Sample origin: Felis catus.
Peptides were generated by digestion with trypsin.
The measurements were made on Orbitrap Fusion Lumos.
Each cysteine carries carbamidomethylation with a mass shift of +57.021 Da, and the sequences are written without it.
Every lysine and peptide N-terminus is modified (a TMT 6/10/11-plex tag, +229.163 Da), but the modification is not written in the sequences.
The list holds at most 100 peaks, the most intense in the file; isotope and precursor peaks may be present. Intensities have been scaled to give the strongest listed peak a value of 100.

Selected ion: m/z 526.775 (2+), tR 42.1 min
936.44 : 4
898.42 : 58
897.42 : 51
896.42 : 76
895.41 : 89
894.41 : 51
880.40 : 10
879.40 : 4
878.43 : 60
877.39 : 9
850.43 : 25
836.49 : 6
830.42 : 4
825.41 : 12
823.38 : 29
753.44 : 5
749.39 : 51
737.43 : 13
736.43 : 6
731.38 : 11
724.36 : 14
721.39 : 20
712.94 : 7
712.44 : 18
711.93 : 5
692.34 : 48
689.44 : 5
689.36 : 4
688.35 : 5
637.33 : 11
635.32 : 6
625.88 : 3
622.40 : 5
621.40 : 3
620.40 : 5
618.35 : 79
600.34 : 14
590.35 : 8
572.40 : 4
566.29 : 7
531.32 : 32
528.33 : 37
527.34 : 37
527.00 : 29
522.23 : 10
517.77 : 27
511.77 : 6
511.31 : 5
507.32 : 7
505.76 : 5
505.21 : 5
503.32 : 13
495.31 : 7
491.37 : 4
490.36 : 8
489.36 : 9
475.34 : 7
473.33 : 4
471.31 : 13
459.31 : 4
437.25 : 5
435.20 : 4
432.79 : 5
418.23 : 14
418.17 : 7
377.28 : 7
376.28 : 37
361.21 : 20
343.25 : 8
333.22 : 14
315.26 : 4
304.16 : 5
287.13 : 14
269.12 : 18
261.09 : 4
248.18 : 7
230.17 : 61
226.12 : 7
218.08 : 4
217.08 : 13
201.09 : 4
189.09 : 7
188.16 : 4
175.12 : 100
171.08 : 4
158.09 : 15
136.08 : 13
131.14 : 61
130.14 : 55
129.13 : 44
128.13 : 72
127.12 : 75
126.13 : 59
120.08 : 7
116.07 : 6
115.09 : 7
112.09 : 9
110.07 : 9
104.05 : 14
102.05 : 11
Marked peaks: 102.05 = immonium E | 104.05 = immonium M | 112.09 = immonium R-NH3 | 126.13 = tag reporter | 127.12 = tag reporter | 128.13 = tag reporter | 129.13 = tag reporter | 130.14 = tag reporter | 131.14 = tag reporter | 158.09 = y1-NH3+ | 175.12 = y1+ | 230.17 = cleaved tag | 261.09 = internal-ME | 287.13 = y2-NH3+ | 304.16 = y2+ | 333.22 = a1+ | 361.21 = b1+ | 418.17 = y3-NH3+ | 418.23 = b2+ | 435.20 = y3+ | 503.32 = a3+ | 505.21 = y4-NH3+ | 517.77 = p-H2O++ | 522.23 = y4+ | 531.32 = b3+ | 590.35 = a4+ | 600.34 = b4-H2O+ | 618.35 = b4+ | 635.32 = y5+ | 692.34 = y6+ | 721.39 = a5+ | 731.38 = b5-H2O+ | 749.39 = b5+ | 850.43 = a6+ | 878.43 = b6+
Candidates:
* MGLSMER, probability 99%
Theoretical neutral mass: 1051.5357 Da; Protein: RRM domain-containing protein (HNRNPM, A0ABI7ZIK1); Residues: 576-582; Precursor neutral mass: 1051.535 Da; Order taken from the database: none